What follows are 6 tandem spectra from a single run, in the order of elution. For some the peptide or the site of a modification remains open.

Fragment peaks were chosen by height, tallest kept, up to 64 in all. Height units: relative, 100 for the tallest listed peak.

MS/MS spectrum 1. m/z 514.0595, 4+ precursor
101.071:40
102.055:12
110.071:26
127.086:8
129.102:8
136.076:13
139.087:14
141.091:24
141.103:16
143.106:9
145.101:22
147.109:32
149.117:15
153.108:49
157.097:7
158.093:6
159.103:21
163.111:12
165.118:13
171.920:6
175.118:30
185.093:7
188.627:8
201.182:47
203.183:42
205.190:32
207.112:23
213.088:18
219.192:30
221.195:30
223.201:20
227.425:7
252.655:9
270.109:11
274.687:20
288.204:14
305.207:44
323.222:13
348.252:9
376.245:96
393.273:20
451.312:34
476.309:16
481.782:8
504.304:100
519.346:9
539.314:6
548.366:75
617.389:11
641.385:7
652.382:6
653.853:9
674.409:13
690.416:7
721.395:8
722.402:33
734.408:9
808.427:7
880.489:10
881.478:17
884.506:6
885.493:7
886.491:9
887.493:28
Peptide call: [iTRAQ8plex]-AQLGPDEGK[iTRAQ8plex]PK[iTRAQ8plex] picked at isotope +1 - near certain, 99%
Explained peaks:
101.071:40 (imm Q)
102.055:12 (imm E)
110.071:26 (n/a)
127.086:8 (n/a)
129.102:8 (n/a)
136.076:13 (n/a)
139.087:14 (n/a)
141.091:24 (n/a)
141.103:16 (n/a)
143.106:9 (n/a)
145.101:22 (n/a)
147.109:32 (n/a)
149.117:15 (n/a)
153.108:49 (n/a)
157.097:7 (n/a)
158.093:6 (n/a)
159.103:21 (n/a)
163.111:12 (n/a)
165.118:13 (n/a)
171.920:6 (n/a)
175.118:30 (n/a)
185.093:7 (n/a)
188.627:8 (n/a)
201.182:47 (n/a)
203.183:42 (n/a)
205.190:32 (n/a)
207.112:23 (n/a)
213.088:18 (n/a)
219.192:30 (n/a)
221.195:30 (n/a)
223.201:20 (n/a)
227.425:7 (n/a)
252.655:9 (n/a)
270.109:11 (int. GPD)
274.687:20 (y2++)
288.204:14 (n/a)
305.207:44 (n/a)
323.222:13 (n/a)
348.252:9 (a1+)
376.245:96 (b1+)
393.273:20 (n/a)
451.312:34 (y1+)
476.309:16 (a2+)
481.782:8 (n/a)
504.304:100 (b2+)
519.346:9 (y4++)
539.314:6 (n/a)
548.366:75 (y2+)
617.389:11 (b3+)
641.385:7 (y6++)
652.382:6 (n/a)
653.853:9 (n/a)
674.409:13 (b4+)
690.416:7 (n/a)
721.395:8 (n/a)
722.402:33 (n/a)
734.408:9 (n/a)
808.427:7 (n/a)
880.489:10 (n/a)
881.478:17 (n/a)
884.506:6 (n/a)
885.493:7 (n/a)
886.491:9 (b6+)
887.493:28 (b6+ iso1)

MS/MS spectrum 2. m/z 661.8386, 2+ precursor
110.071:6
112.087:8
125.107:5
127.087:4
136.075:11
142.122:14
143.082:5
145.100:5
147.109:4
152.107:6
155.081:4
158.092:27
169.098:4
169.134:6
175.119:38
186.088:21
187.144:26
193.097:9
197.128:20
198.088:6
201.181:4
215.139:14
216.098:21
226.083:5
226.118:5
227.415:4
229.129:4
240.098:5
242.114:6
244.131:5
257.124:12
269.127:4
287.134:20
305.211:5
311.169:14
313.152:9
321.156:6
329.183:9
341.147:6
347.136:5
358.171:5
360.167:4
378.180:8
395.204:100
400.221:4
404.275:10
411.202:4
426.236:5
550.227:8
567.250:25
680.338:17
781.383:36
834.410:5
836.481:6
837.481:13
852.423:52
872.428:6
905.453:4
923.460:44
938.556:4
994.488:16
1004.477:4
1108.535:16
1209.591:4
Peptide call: LTNAAATLGDGYR - near certain, 99%
Precursor error: +0.0 ppm | Protein: procollagen-proline 3-dioxygenase (P3H1, A0A452DXU4)
Explained peaks:
110.071:6 (n/a)
112.087:8 (imm R-NH3)
125.107:5 (n/a)
127.087:4 (n/a)
136.075:11 (imm Y)
142.122:14 (n/a)
143.082:5 (int. AA)
145.100:5 (n/a)
147.109:4 (n/a)
152.107:6 (n/a)
155.081:4 (n/a)
158.092:27 (y1-NH3+)
169.098:4 (n/a)
169.134:6 (n/a)
175.119:38 (y1+)
186.088:21 (int. NA)
187.144:26 (a2+)
193.097:9 (n/a)
197.128:20 (b2-H2O+)
198.088:6 (int. TN-H2O)
201.181:4 (n/a)
215.139:14 (b2+)
216.098:21 (int. TN)
226.083:5 (n/a)
226.118:5 (int. AAT-H2O)
227.415:4 (n/a)
229.129:4 (n/a)
240.098:5 (n/a)
242.114:6 (n/a)
244.131:5 (int. AAT)
257.124:12 (int. NAA)
269.127:4 (int. TNA-H2O)
287.134:20 (int. TNA)
305.211:5 (n/a)
311.169:14 (b3-H2O+)
313.152:9 (n/a)
321.156:6 (y2-NH3+)
329.183:9 (b3+)
341.147:6 (n/a)
347.136:5 (n/a)
358.171:5 (int. TNAA)
360.167:4 (n/a)
378.180:8 (y3-NH3+)
395.204:100 (y3+)
400.221:4 (b4+)
404.275:10 (n/a)
411.202:4 (n/a)
426.236:5 (n/a)
550.227:8 (y5-NH3+)
567.250:25 (y5+)
680.338:17 (y6+)
781.383:36 (y7+)
834.410:5 (y8-H2O+)
836.481:6 (n/a)
837.481:13 (n/a)
852.423:52 (y8+)
872.428:6 (n/a)
905.453:4 (y9-H2O+)
923.460:44 (y9+)
938.556:4 (n/a)
994.488:16 (y10+)
1004.477:4 (n/a)
1108.535:16 (y11+)
1209.591:4 (y12+)

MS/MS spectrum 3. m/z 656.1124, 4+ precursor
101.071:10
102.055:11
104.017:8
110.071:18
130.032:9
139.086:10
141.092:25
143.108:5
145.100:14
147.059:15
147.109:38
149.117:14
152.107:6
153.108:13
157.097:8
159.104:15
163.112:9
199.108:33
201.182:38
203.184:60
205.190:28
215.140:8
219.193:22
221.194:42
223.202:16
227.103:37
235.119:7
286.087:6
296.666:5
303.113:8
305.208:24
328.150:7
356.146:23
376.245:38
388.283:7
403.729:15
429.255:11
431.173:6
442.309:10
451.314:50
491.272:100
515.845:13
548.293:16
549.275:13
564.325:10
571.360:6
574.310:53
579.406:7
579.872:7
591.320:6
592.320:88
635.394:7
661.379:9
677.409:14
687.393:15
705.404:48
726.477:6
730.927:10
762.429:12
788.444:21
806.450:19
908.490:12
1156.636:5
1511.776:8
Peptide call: [iTRAQ8plex]-ADTLTPEEC[Propionamide]QQFK[iTRAQ8plex]K[iTRAQ8plex] - likely, 70%
Explained peaks:
101.071:10 (imm Q)
102.055:11 (imm E)
104.017:8 (n/a)
110.071:18 (n/a)
130.032:9 (n/a)
139.086:10 (n/a)
141.092:25 (n/a)
143.108:5 (n/a)
145.100:14 (n/a)
147.059:15 (n/a)
147.109:38 (n/a)
149.117:14 (n/a)
152.107:6 (n/a)
153.108:13 (n/a)
157.097:8 (n/a)
159.104:15 (n/a)
163.112:9 (n/a)
199.108:33 (int. TP)
201.182:38 (n/a)
203.184:60 (n/a)
205.190:28 (n/a)
215.140:8 (n/a)
219.193:22 (n/a)
221.194:42 (n/a)
223.202:16 (n/a)
227.103:37 (int. PE)
235.119:7 (n/a)
286.087:6 (n/a)
296.666:5 (n/a)
303.113:8 (n/a)
305.208:24 (whole tag)
328.150:7 (int. TPE)
356.146:23 (n/a)
376.245:38 (b1+)
388.283:7 (n/a)
403.729:15 (n/a)
429.255:11 (n/a)
431.173:6 (n/a)
442.309:10 (y2++)
451.314:50 (y1+)
491.272:100 (b2+)
515.845:13 (y3++)
548.293:16 (n/a)
549.275:13 (n/a)
564.325:10 (a3+)
571.360:6 (y4-NH3++)
574.310:53 (b3-H2O+)
579.406:7 (n/a)
579.872:7 (y4++)
591.320:6 (n/a)
592.320:88 (b3+)
635.394:7 (y5-NH3++)
661.379:9 (n/a)
677.409:14 (a4+)
687.393:15 (b4-H2O+)
705.404:48 (b4+)
726.477:6 (n/a)
730.927:10 (y6++)
762.429:12 (n/a)
788.444:21 (b5-H2O+)
806.450:19 (b5+)
908.490:12 (y9++)
1156.636:5 (n/a)
1511.776:8 (n/a)

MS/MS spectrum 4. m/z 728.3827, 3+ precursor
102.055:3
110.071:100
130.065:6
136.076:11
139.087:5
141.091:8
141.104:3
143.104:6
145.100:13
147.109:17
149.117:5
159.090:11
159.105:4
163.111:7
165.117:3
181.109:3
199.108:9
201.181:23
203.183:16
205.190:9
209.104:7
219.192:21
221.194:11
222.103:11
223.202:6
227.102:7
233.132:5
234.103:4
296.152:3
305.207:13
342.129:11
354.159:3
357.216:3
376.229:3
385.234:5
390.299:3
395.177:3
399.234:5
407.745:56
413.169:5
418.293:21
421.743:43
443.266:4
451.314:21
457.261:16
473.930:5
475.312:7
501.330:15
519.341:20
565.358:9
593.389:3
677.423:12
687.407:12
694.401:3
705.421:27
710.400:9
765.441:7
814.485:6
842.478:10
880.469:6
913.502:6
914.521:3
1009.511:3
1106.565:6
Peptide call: [iTRAQ8plex]-LTWHAYPEDAENK[iTRAQ8plex] picked at isotope +1 - near certain, 99%
Protein: Chromobox 5 (CBX5, A0A452G643)
Explained peaks:
102.055:3 (imm E)
110.071:100 (imm H)
130.065:6 (n/a)
136.076:11 (imm Y)
139.087:5 (n/a)
141.091:8 (n/a)
141.104:3 (n/a)
143.104:6 (n/a)
145.100:13 (n/a)
147.109:17 (n/a)
149.117:5 (n/a)
159.090:11 (imm W)
159.105:4 (n/a)
163.111:7 (n/a)
165.117:3 (n/a)
181.109:3 (int. HA-CO)
199.108:9 (int. PE-CO)
201.181:23 (n/a)
203.183:16 (n/a)
205.190:9 (n/a)
209.104:7 (int. HA)
219.192:21 (n/a)
221.194:11 (n/a)
222.103:11 (n/a)
223.202:6 (n/a)
227.102:7 (int. PE)
233.132:5 (n/a)
234.103:4 (n/a)
296.152:3 (n/a)
305.207:13 (n/a)
342.129:11 (int. PED)
354.159:3 (n/a)
357.216:3 (n/a)
376.229:3 (n/a)
385.234:5 (n/a)
390.299:3 (a1+)
395.177:3 (n/a)
399.234:5 (n/a)
407.745:56 (n/a)
413.169:5 (n/a)
418.293:21 (b1+)
421.743:43 (b4++)
443.266:4 (n/a)
451.314:21 (y1+)
457.261:16 (b5++)
473.930:5 (n/a)
475.312:7 (n/a)
501.330:15 (b2-H2O+)
519.341:20 (b2+)
565.358:9 (y2+)
593.389:3 (n/a)
677.423:12 (a3+)
687.407:12 (b3-H2O+)
694.401:3 (y3+)
705.421:27 (b3+)
710.400:9 (n/a)
765.441:7 (y4+)
814.485:6 (a4+)
842.478:10 (b4+)
880.469:6 (y5+)
913.502:6 (b5+)
914.521:3 (n/a)
1009.511:3 (y6+)
1106.565:6 (y7+)

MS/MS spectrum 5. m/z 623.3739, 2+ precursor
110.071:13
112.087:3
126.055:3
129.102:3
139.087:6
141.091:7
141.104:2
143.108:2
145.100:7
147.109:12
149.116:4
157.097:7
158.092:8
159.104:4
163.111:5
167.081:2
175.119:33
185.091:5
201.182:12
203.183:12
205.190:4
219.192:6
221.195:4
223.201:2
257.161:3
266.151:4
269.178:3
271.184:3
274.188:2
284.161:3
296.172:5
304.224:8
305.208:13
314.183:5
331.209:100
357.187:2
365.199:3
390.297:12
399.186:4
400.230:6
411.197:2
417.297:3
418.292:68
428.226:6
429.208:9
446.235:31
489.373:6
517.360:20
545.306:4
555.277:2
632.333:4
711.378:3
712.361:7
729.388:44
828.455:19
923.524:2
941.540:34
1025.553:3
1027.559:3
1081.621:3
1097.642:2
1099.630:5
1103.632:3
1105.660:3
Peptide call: [iTRAQ8plex]-LVPSVN[Deamidated]GVR - near certain, 99%
Precursor error: -5.0 ppm
Explained peaks:
110.071:13 (n/a)
112.087:3 (imm R-NH3)
126.055:3 (n/a)
129.102:3 (int. GV-CO)
139.087:6 (n/a)
141.091:7 (n/a)
141.104:2 (n/a)
143.108:2 (n/a)
145.100:7 (n/a)
147.109:12 (n/a)
149.116:4 (n/a)
157.097:7 (int. GV)
158.092:8 (y1-NH3+)
159.104:4 (n/a)
163.111:5 (n/a)
167.081:2 (int. PS-H2O)
175.119:33 (y1+)
185.091:5 (int. PS)
201.182:12 (n/a)
203.183:12 (n/a)
205.190:4 (n/a)
219.192:6 (n/a)
221.195:4 (n/a)
223.201:2 (n/a)
257.161:3 (y2-NH3+)
266.151:4 (int. VPS-H2O)
269.178:3 (n/a)
271.184:3 (n/a)
274.188:2 (y2+)
284.161:3 (int. VPS)
296.172:5 (n/a)
304.224:8 (n/a)
305.208:13 (n/a)
314.183:5 (y3-NH3+)
331.209:100 (y3+)
357.187:2 (n/a)
365.199:3 (y7++)
390.297:12 (a1+)
399.186:4 (int. PSVN[Deamidated])
400.230:6 (n/a)
411.197:2 (n/a)
417.297:3 (n/a)
418.292:68 (b1+)
428.226:6 (y4-H2O+)
429.208:9 (y4-NH3+)
446.235:31 (y4+)
489.373:6 (a2+)
517.360:20 (b2+)
545.306:4 (y5+)
555.277:2 (int. PSVN[Deamidated]GV)
632.333:4 (y6+)
711.378:3 (y7-H2O+)
712.361:7 (y7-NH3+)
729.388:44 (y7+)
828.455:19 (y8+)
923.524:2 (n/a)
941.540:34 (n/a)
1025.553:3 (n/a)
1027.559:3 (n/a)
1081.621:3 (n/a)
1097.642:2 (n/a)
1099.630:5 (n/a)
1103.632:3 (n/a)
1105.660:3 (n/a)

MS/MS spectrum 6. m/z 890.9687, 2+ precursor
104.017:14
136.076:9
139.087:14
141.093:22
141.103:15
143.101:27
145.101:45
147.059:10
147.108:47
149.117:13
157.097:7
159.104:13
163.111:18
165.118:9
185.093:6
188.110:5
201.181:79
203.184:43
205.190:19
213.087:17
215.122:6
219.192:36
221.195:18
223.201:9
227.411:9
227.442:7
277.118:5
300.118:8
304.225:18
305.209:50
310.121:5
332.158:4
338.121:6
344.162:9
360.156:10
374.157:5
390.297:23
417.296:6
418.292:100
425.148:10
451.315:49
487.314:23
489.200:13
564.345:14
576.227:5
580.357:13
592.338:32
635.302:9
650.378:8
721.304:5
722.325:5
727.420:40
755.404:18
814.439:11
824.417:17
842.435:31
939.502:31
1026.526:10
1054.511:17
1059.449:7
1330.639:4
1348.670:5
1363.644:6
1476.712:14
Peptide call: [iTRAQ8plex]-IC[Propionamide]YSPDFEK[iTRAQ8plex] - very likely, 90%
Precursor error: -5.5 ppm
Explained peaks:
104.017:14 (n/a)
136.076:9 (imm Y)
139.087:14 (n/a)
141.093:22 (n/a)
141.103:15 (n/a)
143.101:27 (n/a)
145.101:45 (n/a)
147.059:10 (n/a)
147.108:47 (n/a)
149.117:13 (n/a)
157.097:7 (n/a)
159.104:13 (n/a)
163.111:18 (n/a)
165.118:9 (n/a)
185.093:6 (n/a)
188.110:5 (n/a)
201.181:79 (n/a)
203.184:43 (n/a)
205.190:19 (n/a)
213.087:17 (n/a)
215.122:6 (n/a)
219.192:36 (n/a)
221.195:18 (n/a)
223.201:9 (n/a)
227.411:9 (n/a)
227.442:7 (n/a)
277.118:5 (n/a)
300.118:8 (int. SPD)
304.225:18 (n/a)
305.209:50 (whole tag)
310.121:5 (n/a)
332.158:4 (n/a)
338.121:6 (n/a)
344.162:9 (n/a)
360.156:10 (n/a)
374.157:5 (n/a)
390.297:23 (a1+)
417.296:6 (n/a)
418.292:100 (b1+)
425.148:10 (int. C[Propionamide]YS)
451.315:49 (y1+)
487.314:23 (n/a)
489.200:13 (n/a)
564.345:14 (a2+)
576.227:5 (n/a)
580.357:13 (y2+)
592.338:32 (b2+)
635.302:9 (n/a)
650.378:8 (n/a)
721.304:5 (n/a)
722.325:5 (n/a)
727.420:40 (y3+)
755.404:18 (b3+)
814.439:11 (a4+)
824.417:17 (b4-H2O+)
842.435:31 (b4+)
939.502:31 (b5+)
1026.526:10 (y6+)
1054.511:17 (b6+)
1059.449:7 (n/a)
1330.639:4 (b8+)
1348.670:5 (n/a)
1363.644:6 (y8+)
1476.712:14 (n/a)

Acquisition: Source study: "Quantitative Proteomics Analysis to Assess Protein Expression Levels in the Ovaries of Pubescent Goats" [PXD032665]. Biological source: Capra hircus. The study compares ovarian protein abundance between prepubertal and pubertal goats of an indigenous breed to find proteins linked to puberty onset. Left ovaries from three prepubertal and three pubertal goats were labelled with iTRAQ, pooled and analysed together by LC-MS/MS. Experimental condition: strain: Anhui white goat; material: ovary; itraq mix: prepubertal and pubertal ovaries. The protein sample was treated with trypsin for digestion. For these measurements the instrument was Q Exactive HF.